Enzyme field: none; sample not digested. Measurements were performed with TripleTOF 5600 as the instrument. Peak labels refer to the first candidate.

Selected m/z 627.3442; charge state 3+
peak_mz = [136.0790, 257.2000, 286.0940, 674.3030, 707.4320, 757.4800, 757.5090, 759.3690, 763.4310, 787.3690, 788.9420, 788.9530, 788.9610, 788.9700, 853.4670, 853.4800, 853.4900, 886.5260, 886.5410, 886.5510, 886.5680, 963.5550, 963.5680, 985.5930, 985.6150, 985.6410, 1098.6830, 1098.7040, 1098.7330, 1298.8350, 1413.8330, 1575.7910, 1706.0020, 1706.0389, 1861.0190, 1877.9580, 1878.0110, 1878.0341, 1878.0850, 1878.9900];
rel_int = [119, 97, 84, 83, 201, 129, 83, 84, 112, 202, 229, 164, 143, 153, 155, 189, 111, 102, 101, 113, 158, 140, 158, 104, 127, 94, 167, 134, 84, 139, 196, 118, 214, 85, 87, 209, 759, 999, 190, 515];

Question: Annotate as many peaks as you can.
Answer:
757.5090 y6+
886.5510 y7+
985.6150 y8+
1098.7040 y9+
1298.8350 y11+
1413.8330 y12+
707.4320 y12++
788.9530 y13++
853.4800 y14++

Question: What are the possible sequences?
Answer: SSEYDSILVEINKRVK (0.99)

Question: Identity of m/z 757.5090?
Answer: m/z 757.5090 is due to y6+, that is, the last 6 residues (INKRVK), charge 1+.

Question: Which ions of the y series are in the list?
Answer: y6, y7, y8, y9, y11, y12, y13 and y14.

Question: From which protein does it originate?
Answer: Plexin-B2 (PLXNB2, O15031), residues 426 to 441.

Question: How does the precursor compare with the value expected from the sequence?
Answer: The theoretical m/z is 627.3423, which gives an error of +3.0 ppm.